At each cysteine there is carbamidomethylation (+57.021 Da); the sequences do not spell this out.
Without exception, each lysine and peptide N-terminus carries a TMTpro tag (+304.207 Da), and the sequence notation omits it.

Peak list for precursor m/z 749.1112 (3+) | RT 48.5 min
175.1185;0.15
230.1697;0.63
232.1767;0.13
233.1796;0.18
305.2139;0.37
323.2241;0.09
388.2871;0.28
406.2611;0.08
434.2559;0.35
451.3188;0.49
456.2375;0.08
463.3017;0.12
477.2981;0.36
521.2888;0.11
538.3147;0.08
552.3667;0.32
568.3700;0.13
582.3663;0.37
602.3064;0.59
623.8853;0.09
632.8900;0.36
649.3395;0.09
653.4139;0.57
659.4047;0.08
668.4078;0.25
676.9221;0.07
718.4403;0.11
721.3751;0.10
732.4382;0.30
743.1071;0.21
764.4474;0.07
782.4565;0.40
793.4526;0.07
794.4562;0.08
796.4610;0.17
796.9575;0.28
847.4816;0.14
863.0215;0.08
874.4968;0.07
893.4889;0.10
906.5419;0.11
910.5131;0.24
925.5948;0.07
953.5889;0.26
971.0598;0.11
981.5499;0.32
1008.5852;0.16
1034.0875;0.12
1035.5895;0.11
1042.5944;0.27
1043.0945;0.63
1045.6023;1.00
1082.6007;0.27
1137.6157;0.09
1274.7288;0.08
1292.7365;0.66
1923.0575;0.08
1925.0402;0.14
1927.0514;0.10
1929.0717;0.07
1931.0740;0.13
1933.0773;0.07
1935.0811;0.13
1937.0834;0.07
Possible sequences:
1) ESKPLTAQQ(deam)TTK - very high, 99%
Modifications: deamidation on Q9
Calculated mass: 2244.3147 Da
Error: -1.3 ppm
Matched intensity: 53%
Bonds covered: 10 of 11
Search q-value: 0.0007
Species: Homo sapiens
Measured neutral mass: 2244.312 Da
Explained peaks:
305.21 whole tag
406.26 a1+
434.26 b1+
451.32 y1+
477.30 b3++
521.29 b2+
552.37 y2+
582.37 b5++
623.89 b6-H2O++
632.89 b6++
653.41 y3+
659.40 b7-H2O++
668.41 b7++
732.44 b8++
743.11 precursor-H2O+++
764.45 y4-H2O+
782.46 y4+
796.96 b9++
847.48 b10++
863.02 y10++
893.49 y5-NH3+
906.54 y11++
910.51 y5+
925.59 a3+
953.59 b3+
981.55 y6+
1082.60 y7+
1274.73 y9-H2O+
1292.74 y9+

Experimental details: The sample analysed here came from Homo sapiens. Cleavage enzyme: trypsin. The mass spectrometer used was Orbitrap Exploris 480, with HCD as the fragmentation method.